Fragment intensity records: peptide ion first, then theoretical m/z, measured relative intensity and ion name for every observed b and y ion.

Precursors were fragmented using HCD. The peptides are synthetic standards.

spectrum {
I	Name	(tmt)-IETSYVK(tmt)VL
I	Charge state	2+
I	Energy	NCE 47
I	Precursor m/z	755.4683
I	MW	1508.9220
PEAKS
(231.170, 340) = y2+
(343.254, 999) = b1+
(344.252, 80) = y4++
(472.297, 989) = b2+
(573.345, 470) = b3+
(588.428, 330) = y3+
(640.387, 60) = b7++
(660.377, 809) = b4+
(687.497, 120) = y4+
(689.921, 10) = b8++
(823.440, 470) = b5+
(850.560, 50) = y5+
(922.508, 200) = b6+
(1038.640, 30) = y7+
(1167.682, 30) = y8+
}

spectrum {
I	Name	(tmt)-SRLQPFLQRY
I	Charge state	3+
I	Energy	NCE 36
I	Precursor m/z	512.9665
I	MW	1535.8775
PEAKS
(182.081, 118) = y1+
(237.155, 264) = b2++
(293.697, 29) = b3++
(338.182, 59) = y2+
(357.727, 264) = b4++
(406.253, 88) = b5++
(412.227, 88) = y6++
(466.241, 176) = y3+
(473.303, 29) = b2+
(479.787, 529) = b6++
(536.329, 500) = b7++
(579.325, 382) = y4+
(586.387, 353) = b3+
(600.359, 500) = b8++
(610.849, 59) = y9++
(714.446, 59) = b4+
(726.393, 411) = y5+
(823.446, 999) = y6+
(951.505, 88) = y7+
(958.567, 59) = b6+
(1064.589, 88) = y8+
(1071.651, 59) = b7+
}

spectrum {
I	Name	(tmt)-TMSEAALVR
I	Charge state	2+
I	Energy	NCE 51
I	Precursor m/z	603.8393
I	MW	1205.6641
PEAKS
(175.119, 869) = y1+
(274.187, 110) = y2+
(331.218, 330) = b1+
(387.271, 50) = y3+
(458.309, 50) = y4+
(462.258, 240) = b2+
(529.346, 140) = y5+
(549.290, 290) = b3+
(658.388, 30) = y6+
(678.333, 999) = b4+
(745.420, 40) = y7+
(749.370, 529) = b5+
(820.407, 150) = b6+
(876.461, 20) = y8+
(933.491, 10) = b7+
}

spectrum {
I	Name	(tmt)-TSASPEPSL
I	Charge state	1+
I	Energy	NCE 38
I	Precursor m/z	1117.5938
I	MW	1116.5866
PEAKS
(219.134, 140) = y2+
(316.187, 579) = y3+
(331.218, 350) = b1+
(418.250, 609) = b2+
(445.229, 10) = y4+
(489.287, 899) = b3+
(542.282, 40) = y5+
(576.319, 999) = b4+
(629.314, 20) = y6+
(673.372, 50) = b5+
(802.414, 340) = b6+
(899.467, 10) = b7+
(986.499, 20) = b8+
}

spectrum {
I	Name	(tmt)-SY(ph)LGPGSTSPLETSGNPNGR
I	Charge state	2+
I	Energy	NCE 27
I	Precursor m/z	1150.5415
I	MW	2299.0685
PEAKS
(175.119, 20) = y1+
(232.140, 20) = y2+
(317.202, 20) = b1+
(443.236, 120) = y4+
(557.279, 20) = y5+
(560.232, 30) = b2+
(614.300, 30) = y6+
(673.316, 90) = b3+
(701.333, 40) = y7+
(730.337, 80) = b4+
(802.380, 80) = y8+
(884.412, 30) = b6+
(931.423, 30) = y9+
(1072.491, 30) = b8+
(1141.560, 999) = y11+
(1159.523, 40) = b9+
(1228.592, 50) = y12+
(1329.639, 20) = y13+
(1369.660, 20) = b11+
(1416.671, 20) = y14+
(1498.703, 30) = b12+
(1627.767, 50) = y17+
(1740.851, 10) = y18+
(1857.847, 40) = b16+
}

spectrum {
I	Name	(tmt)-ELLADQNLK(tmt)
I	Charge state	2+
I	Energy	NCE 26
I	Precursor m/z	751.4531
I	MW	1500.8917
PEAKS
(359.213, 290) = b1+
(376.276, 310) = y1+
(472.297, 290) = b2+
(489.360, 110) = y2+
(585.381, 390) = b3+
(603.403, 120) = y3+
(656.418, 220) = b4+
(731.461, 989) = y4+
(771.445, 999) = b5+
(846.488, 260) = y5+
(899.504, 80) = b6+
(917.525, 350) = y6+
(1013.547, 30) = b7+
(1030.609, 200) = y7+
(1126.631, 190) = b8+
(1143.693, 230) = y8+
}

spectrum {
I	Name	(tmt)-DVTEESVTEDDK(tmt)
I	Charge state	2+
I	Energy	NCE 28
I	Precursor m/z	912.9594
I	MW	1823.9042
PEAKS
(345.197, 400) = b1+
(376.276, 999) = y1+
(444.266, 200) = b2+
(491.303, 599) = y2+
(674.356, 200) = b4+
(803.398, 200) = b5+
(836.420, 200) = y5+
(1334.616, 200) = b10+
(1449.643, 200) = b11+
}

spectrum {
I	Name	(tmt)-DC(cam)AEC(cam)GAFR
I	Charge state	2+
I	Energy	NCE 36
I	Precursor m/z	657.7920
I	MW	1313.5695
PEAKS
(175.119, 819) = y1+
(322.187, 80) = y2+
(345.197, 569) = b1+
(393.224, 30) = y3+
(450.246, 120) = y4+
(505.228, 270) = b2+
(576.265, 350) = b3+
(610.277, 589) = y5+
(705.307, 769) = b4+
(739.319, 130) = y6+
(810.356, 240) = y7+
(865.338, 240) = b5+
(922.360, 739) = b6+
(970.387, 999) = y8+
(993.397, 969) = b7+
(1140.465, 370) = b8+
}

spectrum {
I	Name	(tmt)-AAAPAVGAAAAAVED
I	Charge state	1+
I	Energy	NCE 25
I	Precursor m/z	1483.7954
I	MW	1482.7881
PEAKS
(372.244, 150) = b2+
(443.282, 659) = b3+
(611.371, 280) = b5+
(710.440, 609) = b6+
(767.461, 210) = b7+
(838.498, 430) = b8+
(909.536, 589) = b9+
(980.573, 719) = b10+
(1041.521, 440) = y12+
(1051.610, 829) = b11+
(1112.558, 110) = y13+
(1122.647, 849) = b12+
(1221.715, 999) = b13+
(1350.758, 559) = b14+
}

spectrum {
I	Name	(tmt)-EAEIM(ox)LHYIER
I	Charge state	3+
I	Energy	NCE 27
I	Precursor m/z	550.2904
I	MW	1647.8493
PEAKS
(175.119, 500) = y1+
(304.162, 90) = y2+
(359.188, 899) = y5++
(415.730, 220) = y6++
(417.246, 300) = y3+
(430.250, 50) = b2+
(489.247, 190) = y7++
(535.281, 649) = b7++
(545.789, 270) = y8++
(559.292, 599) = b3+
(580.309, 999) = y4+
(616.813, 190) = b8++
(672.377, 430) = b4+
(673.355, 150) = b9++
(717.368, 470) = y5+
(737.876, 170) = b10++
(819.412, 190) = b5+
(830.452, 180) = y6+
(932.496, 150) = b6+
(977.487, 20) = y7+
}